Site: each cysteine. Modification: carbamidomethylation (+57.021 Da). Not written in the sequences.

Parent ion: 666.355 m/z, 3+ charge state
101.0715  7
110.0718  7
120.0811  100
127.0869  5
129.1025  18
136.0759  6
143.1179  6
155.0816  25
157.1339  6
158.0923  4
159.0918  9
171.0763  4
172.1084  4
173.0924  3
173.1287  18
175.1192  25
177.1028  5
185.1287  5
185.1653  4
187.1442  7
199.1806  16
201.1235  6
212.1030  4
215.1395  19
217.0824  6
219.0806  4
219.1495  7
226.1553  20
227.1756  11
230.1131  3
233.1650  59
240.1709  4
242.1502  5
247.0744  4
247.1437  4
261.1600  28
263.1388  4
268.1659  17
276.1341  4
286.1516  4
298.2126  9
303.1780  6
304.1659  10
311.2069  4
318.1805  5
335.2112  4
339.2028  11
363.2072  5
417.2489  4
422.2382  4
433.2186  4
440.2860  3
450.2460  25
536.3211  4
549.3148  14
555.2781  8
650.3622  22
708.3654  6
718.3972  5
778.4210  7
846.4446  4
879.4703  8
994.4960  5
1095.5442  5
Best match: LFVGFPGLATDTQTVFQR, probability 0.99
Share of listed intensity explained: 71%
Bond coverage: 12 of 17
Measured neutral mass: 1996.043 Da
Order taken from the database: L1-F2, V3-G4, F5-G7, L8-A9
Fragment ions:
101.0715  7 (Imm-Q)
110.0718  7 (?)
120.0811  100 (Imm-F)
127.0869  5 (int. PG-CO)
129.1025  18 (?)
136.0759  6 (?)
143.1179  6 (?)
155.0816  25 (int. PG)
157.1339  6 (int. LA-CO)
158.0923  4 (y1-NH3)
159.0918  9 (?)
171.0763  4 (?)
172.1084  4 (?)
173.0924  3 (int. AT)
173.1287  18 (int. TV-CO)
175.1192  25 (y1)
177.1028  5 (?)
185.1287  5 (int. LA)
185.1653  4 (?)
187.1442  7 (?)
199.1806  16 (?)
201.1235  6 (int. TV)
212.1030  4 (int. TQ-H2O)
215.1395  19 (?)
217.0824  6 (int. TD)
219.0806  4 (?)
219.1495  7 (int. FV-CO)
226.1553  20 (?)
227.1756  11 (?)
230.1131  3 (int. TQ)
233.1650  59 (a2)
240.1709  4 (?)
242.1502  5 (int. GLA)
247.0744  4 (?)
247.1437  4 (int. FV)
261.1600  28 (b2)
263.1388  4 (?)
268.1659  17 (int. PGL)
276.1341  4 (int. FQ)
286.1516  4 (y2-NH3)
298.2126  9 (?)
303.1780  6 (y2)
304.1659  10 (int. FVG)
311.2069  4 (?)
318.1805  5 (?)
335.2112  4 (?)
339.2028  11 (int. PGLA)
363.2072  5 (?)
417.2489  4 (b4)
422.2382  4 (?)
433.2186  4 (y3-NH3)
440.2860  3 (?)
450.2460  25 (y3)
536.3211  4 (?)
549.3148  14 (y4)
555.2781  8 (int. PGLATD)
650.3622  22 (y5)
708.3654  6 (y13-H2O 2+)
718.3972  5 (b7)
778.4210  7 (y6)
846.4446  4 (?)
879.4703  8 (y7)
994.4960  5 (y8)
1095.5442  5 (y9)

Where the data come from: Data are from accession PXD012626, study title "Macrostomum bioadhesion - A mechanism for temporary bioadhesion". Origin (species): Macrostomum lignano. Experimental condition: strain: DV1. Enzyme: trypsin. These are HCD spectra acquired on Q Exactive.